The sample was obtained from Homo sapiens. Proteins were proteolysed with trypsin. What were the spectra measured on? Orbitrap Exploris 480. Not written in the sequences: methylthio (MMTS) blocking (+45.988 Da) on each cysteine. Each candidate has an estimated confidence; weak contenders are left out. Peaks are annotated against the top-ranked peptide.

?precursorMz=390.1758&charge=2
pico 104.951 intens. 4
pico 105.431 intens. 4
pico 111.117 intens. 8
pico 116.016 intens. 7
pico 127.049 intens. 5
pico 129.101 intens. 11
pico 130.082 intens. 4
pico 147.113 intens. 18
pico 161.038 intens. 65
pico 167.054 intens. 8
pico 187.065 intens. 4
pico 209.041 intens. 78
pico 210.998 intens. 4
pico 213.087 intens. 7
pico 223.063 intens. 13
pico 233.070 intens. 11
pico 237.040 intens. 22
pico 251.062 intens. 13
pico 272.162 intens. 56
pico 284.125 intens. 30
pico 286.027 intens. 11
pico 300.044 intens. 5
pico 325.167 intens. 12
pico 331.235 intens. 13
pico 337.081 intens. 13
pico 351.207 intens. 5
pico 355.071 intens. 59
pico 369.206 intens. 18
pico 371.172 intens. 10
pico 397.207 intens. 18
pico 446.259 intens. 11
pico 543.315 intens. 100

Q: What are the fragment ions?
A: 147.113 -> y1, 331.235 -> y3, 446.259 -> y4, 543.315 -> y5, 272.162 -> y5^2, 237.040 -> b2, 129.101 -> y1-18, 209.041 -> a2, 213.087 -> int. PD, 284.125 -> int. PDA, 397.207 -> int. PDAI

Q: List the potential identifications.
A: SCPDAIK [0.95]